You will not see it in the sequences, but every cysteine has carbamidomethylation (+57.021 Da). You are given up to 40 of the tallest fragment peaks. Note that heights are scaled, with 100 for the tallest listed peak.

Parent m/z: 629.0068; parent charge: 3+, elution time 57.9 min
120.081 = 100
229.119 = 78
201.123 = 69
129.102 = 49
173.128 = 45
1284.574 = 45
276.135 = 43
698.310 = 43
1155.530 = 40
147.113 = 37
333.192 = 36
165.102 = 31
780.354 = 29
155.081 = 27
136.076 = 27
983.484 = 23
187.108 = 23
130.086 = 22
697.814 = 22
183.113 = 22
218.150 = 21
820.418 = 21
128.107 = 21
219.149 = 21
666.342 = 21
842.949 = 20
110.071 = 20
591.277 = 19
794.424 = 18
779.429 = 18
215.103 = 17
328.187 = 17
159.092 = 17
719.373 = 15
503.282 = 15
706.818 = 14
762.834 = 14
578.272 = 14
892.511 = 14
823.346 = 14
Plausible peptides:
* VTPGIASEHTLLYGVEAK [probable, 90%]
Mass error: -0.4 ppm; Matched intensity: 36%; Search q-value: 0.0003
Peak labels:
120.081 = 100 <unassigned>
229.119 = 78 <unassigned>
201.123 = 69 <b(2)>
129.102 = 49 <y(1)-H2O>
173.128 = 45 <a(2)>
1284.574 = 45 <unassigned>
276.135 = 43 <unassigned>
698.310 = 43 <unassigned>
1155.530 = 40 <unassigned>
147.113 = 37 <y(1)>
333.192 = 36 <unassigned>
165.102 = 31 <unassigned>
780.354 = 29 <unassigned>
155.081 = 27 <unassigned>
136.076 = 27 <imm Y>
983.484 = 23 <unassigned>
187.108 = 23 <unassigned>
130.086 = 22 <y(1)-NH3>
697.814 = 22 <unassigned>
183.113 = 22 <b(2)-H2O>
218.150 = 21 <y(2)>
820.418 = 21 <unassigned>
128.107 = 21 <unassigned>
219.149 = 21 <unassigned>
666.342 = 21 <y(6)>
842.949 = 20 <y(16)++>
110.071 = 20 <imm H>
591.277 = 19 <unassigned>
794.424 = 18 <y(15)++>
779.429 = 18 <y(7)>
215.103 = 17 <unassigned>
328.187 = 17 <unassigned>
159.092 = 17 <unassigned>
719.373 = 15 <unassigned>
503.282 = 15 <y(5)>
706.818 = 14 <unassigned>
762.834 = 14 <unassigned>
578.272 = 14 <unassigned>
892.511 = 14 <y(8)>
823.346 = 14 <unassigned>
Likely interfering peptide: IDVFQEGDYTKEEWK (3+), giving b(2) 229.119, b(3) 328.187, y(2) 333.192, y(4) 591.277, y(5) 719.373, y(6) 820.418, y(7) 983.484, y(9) 1155.530, y(10) 1284.574

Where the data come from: The digest was prepared with trypsin. Spectra were acquired by HCD fragmentation; the instrument was Orbitrap Exploris 480.